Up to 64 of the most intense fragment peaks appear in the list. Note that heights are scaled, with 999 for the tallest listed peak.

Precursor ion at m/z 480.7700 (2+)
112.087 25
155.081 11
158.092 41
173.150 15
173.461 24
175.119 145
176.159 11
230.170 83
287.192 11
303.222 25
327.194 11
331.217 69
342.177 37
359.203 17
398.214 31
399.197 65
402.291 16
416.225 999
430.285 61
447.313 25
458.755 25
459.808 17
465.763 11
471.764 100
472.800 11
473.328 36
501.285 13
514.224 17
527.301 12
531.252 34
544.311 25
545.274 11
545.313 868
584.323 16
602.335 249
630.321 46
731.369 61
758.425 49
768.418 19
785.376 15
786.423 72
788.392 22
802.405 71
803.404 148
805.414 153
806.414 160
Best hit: [+229.1629]-TVDGPSR, firm
Modified residues: a TMT 6/10/11-plex tag on the N-terminus | Intensity explained: 78% | Cleavages seen: 5 of 6 | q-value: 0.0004 | Protein: Glyceraldehyde-3-phosphate dehydrogenase, testis-specific (GAPDHS, O14556) | Protein positions: 259-265 | Stretches of unproven order: P5-S6
Assignments: y1 (175.119), y3 (359.203), y4 (416.225), y5 (531.252), y6 (630.321), b1 (331.217), b2 (430.285), b3 (545.313), b4 (602.335), b6 (786.423), y1-17 (158.092), y3-17 (342.177), y4-18 (398.214), y4-17 (399.197), y5-17 (514.224), b3-18 (527.301), b4-18 (584.323), a1 (303.222), a2 (402.291), a6 (758.425), prec-18^2 (471.764), internal GP (155.081), imm(R-17) (112.087), tag ion (230.170)

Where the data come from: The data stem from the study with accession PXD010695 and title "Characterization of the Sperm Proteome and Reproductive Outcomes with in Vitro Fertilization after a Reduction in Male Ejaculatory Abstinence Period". Sample origin: Homo sapiens. enzyme=trypsin. Which instrument and fragmentation? Orbitrap Fusion and HCD.